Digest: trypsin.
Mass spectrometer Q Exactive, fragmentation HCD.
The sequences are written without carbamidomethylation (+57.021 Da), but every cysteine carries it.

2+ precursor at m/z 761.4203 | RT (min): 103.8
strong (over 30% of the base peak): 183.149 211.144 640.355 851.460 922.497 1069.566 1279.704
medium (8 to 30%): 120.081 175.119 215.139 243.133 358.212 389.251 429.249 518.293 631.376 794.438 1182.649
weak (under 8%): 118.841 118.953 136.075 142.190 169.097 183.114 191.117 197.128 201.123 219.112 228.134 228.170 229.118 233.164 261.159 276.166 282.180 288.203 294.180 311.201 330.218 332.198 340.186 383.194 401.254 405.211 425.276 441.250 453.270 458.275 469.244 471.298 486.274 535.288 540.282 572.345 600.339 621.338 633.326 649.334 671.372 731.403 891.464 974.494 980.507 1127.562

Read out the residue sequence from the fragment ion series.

The neutral mass calculated from the precursor m/z 761.4203 and charge 2+ is 1520.826 Da.

y series, C-terminal end first, starting from the mass of water plus a proton (19.018):
y1 175.119: +156.101 = R
y2 288.203: +113.084 = L/I
y3 389.251: +101.048 = T
y4 518.293: +129.042 = E
y5 631.376: +113.083 = L/I
y6 794.438: +163.062 = Y
y7 851.460: +57.022 = G
y8 922.497: +71.037 = A
y9 1069.566: +147.069 = F
y10 1182.649: +113.083 = L/I
y11 1279.704: +97.055 = P
Step from the final y ion to the whole peptide (MH+): 242.13 = a mass that would fit E + L/I, or K + N

Series: b; read from: N-terminus; start: a proton (1.007):
b2 243.133: +242.126 = a mass that would fit E + L/I, or K + N
b3 340.186: +97.053 = P
b4 453.270: +113.084 = L/I
b5 600.339: +147.069 = F
b6 671.372: +71.033 = A
b8 891.464: +220.092 = a mass that would fit G + Y

Putting the steps together: [gap 242.126]PLFAGYLETLR. This is not a full sequence. L = Leu or Ile.

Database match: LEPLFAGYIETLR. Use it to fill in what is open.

- LE: calculated 242.127, observed 242.126
The peptide's calculated mass is 1520.824 Da.

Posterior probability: 99%
Annotated peaks:
* 175.119 = y1
* 288.203 = y2
* 389.251 = y3
* 518.293 = y4
* 631.376 = y5
* 794.438 = y6
* 851.460 = y7
* 922.497 = y8
* 1069.566 = y9
* 535.288 = y9^2+
* 1182.649 = y10
* 1279.704 = y11
* 640.355 = y11^2+
* 243.133 = b2
* 340.186 = b3
* 453.270 = b4
* 600.339 = b5
* 671.372 = b6
* 891.464 = b8
* 215.139 = a2
* 425.276 = a4
* 572.345 = a5
* 183.149 = internal PL-CO
* 191.117 = internal FA-CO
* 211.144 = internal PL
* 219.112 = internal FA
* 233.164 = internal LF-CO
* 261.159 = internal LF
* 332.198 = internal LFA
* 358.212 = internal PLF
* 405.211 = internal AGYI
* 429.249 = internal PLFA
* 486.274 = internal PLFAG
* 649.334 = internal PLFAGY
* 120.081 = immonium F
* 136.075 = immonium Y